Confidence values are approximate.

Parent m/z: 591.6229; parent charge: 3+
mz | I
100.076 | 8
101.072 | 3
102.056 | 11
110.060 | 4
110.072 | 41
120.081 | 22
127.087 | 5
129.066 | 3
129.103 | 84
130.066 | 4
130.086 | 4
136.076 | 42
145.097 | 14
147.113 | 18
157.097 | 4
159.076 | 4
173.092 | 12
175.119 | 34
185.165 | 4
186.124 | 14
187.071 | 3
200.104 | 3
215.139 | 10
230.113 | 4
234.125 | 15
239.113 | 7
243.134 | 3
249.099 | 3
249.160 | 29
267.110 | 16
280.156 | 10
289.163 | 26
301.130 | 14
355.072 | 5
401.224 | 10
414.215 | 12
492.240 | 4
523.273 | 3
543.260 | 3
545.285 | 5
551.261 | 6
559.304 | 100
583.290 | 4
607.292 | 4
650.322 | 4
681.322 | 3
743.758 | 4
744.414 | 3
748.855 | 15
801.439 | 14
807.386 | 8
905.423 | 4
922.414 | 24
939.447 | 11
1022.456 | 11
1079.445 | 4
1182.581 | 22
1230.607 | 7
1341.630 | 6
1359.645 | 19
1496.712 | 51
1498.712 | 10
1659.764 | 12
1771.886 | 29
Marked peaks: 175.119 (y1 +R); 559.304 (y4 +PC(pam)L); 280.156 (y4++); 744.414 (y6 +GK); 801.439 (y7 +G); 401.224 (y7++); 1230.607 (y10 +WNE); 1359.645 (y11 +E); 1496.712 (y12 +H); 748.855 (y12++); 1659.764 (y13 +Y); 414.215 (b3 +IYH); 543.260 (b4 +E); 607.292 (y10-NH3++); 1341.630 (y11-H2O); 249.160 (a2); 159.076 (EG-CO internal); 186.124 (GK internal); 187.071 (EG internal); 239.113 (HE-CO internal); 249.099 (HE-H2O internal); 267.110 (HE internal); 301.130 (YH internal); 102.056 (immonium E); 110.072 (immonium H); 136.076 (immonium Y)
What it could be:
#1 IYHEWNEGGKPC(pam)LR [medium]

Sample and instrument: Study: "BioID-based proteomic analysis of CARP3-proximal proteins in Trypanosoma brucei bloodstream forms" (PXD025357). The sample material stems from Trypanosoma brucei. Experimental condition: material: cells; time: bloodstream form. Digestion protease: trypsin. Mass spectrometer: Q Exactive. Fragments with a clear isotope pattern were recalculated as singly charged ions.